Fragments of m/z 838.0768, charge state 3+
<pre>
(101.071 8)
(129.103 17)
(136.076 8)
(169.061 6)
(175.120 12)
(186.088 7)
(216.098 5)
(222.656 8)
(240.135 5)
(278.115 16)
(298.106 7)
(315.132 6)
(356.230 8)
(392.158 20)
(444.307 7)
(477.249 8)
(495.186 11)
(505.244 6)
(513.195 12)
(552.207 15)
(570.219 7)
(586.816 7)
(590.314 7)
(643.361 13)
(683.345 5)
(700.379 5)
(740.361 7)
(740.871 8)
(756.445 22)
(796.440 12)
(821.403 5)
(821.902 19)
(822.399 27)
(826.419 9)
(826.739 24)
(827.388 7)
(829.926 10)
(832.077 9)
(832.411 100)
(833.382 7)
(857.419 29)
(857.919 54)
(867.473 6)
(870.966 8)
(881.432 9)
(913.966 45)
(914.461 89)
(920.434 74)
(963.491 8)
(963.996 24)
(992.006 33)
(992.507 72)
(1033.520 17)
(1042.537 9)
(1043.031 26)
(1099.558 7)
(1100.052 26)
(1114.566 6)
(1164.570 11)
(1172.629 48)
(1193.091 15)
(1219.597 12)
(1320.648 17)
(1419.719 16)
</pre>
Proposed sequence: QGENTGVLAYNGELYNTEDLRR
Reliability: 99%
Theoretical neutral mass: 2511.1990 Da; Precursor mass error: +3.8 ppm; Matched intensity: 54%; Bond coverage: 13 of 21; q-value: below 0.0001; Protein's organism: Acididesulfobacillus acetoxydans; Measured neutral mass: 2511.209 Da
Marked peaks:
101.071 → a1
136.076 → imm Y
169.061 → b2-NH3
175.120 → y1
186.088 → b2
222.656 → y3²⁺
298.106 → b3-NH3
315.132 → b3
444.307 → y3
513.195 → b5-NH3
570.219 → b6-NH3
590.314 → y9²⁺
683.345 → y11²⁺
740.361 → y12²⁺
821.902 → y13²⁺
822.399 → y13²⁺+i
832.077 → p-H2O³⁺
832.411 → p-NH3³⁺
857.419 → y14²⁺
857.919 → y14²⁺+i
913.966 → y15²⁺
914.461 → y15²⁺+i
963.491 → y16²⁺
992.006 → y17²⁺
992.507 → y17²⁺+i
1033.520 → y18-H2O²⁺
1042.537 → y18²⁺
1099.558 → y19²⁺
Likely also present: KQVTWIPAYGPEMR (2+), giving b3 356.230, b5 643.361, b6 756.445, y8 920.434, y10 1219.597, y11 1320.648, y12 1419.719

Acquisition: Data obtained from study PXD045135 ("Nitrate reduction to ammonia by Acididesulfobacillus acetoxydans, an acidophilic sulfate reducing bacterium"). The biological source of the sample is Acididesulfobacillus acetoxydans. Experimental condition: strain: DSM 29876; material: cells; medium: anoxic basal medium with glycerol and yeast extract; time: mid-exponential phase; treatment: nitrate as electron acceptor (20 mM nitrate). Enzyme used for proteolysis: trypsin. The instrument in this experiment was Orbitrap Exploris 480; ions were fragmented by HCD.